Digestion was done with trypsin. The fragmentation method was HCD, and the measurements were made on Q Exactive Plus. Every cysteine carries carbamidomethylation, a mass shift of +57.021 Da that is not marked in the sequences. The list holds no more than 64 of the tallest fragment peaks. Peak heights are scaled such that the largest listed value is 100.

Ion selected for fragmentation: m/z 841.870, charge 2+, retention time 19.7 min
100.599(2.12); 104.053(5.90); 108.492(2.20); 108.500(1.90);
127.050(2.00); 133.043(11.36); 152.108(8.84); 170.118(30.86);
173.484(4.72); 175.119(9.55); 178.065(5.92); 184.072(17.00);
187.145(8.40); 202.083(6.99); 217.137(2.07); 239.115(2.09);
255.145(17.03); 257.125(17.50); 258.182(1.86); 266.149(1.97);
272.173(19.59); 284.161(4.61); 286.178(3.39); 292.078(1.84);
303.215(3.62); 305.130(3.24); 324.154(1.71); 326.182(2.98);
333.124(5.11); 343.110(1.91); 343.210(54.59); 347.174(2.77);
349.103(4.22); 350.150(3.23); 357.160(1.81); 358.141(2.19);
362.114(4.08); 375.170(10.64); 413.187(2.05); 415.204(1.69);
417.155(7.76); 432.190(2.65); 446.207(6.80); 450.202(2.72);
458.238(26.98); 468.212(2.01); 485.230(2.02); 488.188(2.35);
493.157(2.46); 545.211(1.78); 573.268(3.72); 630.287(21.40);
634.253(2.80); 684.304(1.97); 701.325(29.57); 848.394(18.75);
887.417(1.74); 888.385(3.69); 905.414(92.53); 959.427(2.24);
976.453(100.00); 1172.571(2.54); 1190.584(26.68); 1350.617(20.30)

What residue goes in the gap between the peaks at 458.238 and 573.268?
The peaks are 115.030 apart, matching aspartate (D) with residue mass 115.027.

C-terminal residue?
The residue is arginine (R).

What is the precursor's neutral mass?
A neutral mass of 1681.725 Da follows from (m/z − 1.00728) × 2.

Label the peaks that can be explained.
| m/z | ion |
|---|---|
| 175.119 | y1+ |
| 272.173 | y2+ |
| 343.210 | y3+ |
| 458.238 | y4+ |
| 573.268 | y5+ |
| 630.287 | y6+ |
| 701.325 | y7+ |
| 848.394 | y8+ |
| 905.414 | y9+ |
| 976.453 | y10+ |
| 1190.584 | y11+ |
| 1350.617 | y12+ |
| 202.083 | b3+ |
| 333.124 | b4+ |
| 493.157 | b5+ |
| 255.145 | y2-NH3+ |
| 326.182 | y3-NH3+ |
| 684.304 | y7-NH3+ |
| 888.385 | y9-NH3+ |
| 959.427 | y10-NH3+ |
| 1172.571 | y11-H2O+ |
| 127.050 | b2-H2O+ |
| 184.072 | b3-H2O+ |
| 305.130 | a4+ |
| 258.182 | internal-K[hydroxyisobutyryl]A-CO |
| 286.178 | internal-K[hydroxyisobutyryl]A |
| 292.078 | internal-MC |
| 347.174 | internal-AGFA |
| 349.103 | internal-GMC |
| 375.170 | internal-CK[hydroxyisobutyryl] |
| 446.207 | internal-CK[hydroxyisobutyryl]A |
| 104.053 | immonium M |
| 133.043 | immonium C(cam) |

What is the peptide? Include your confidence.
- GSGMCK[hydroxyisobutyryl]AGFAGDDAPR, probability 0.90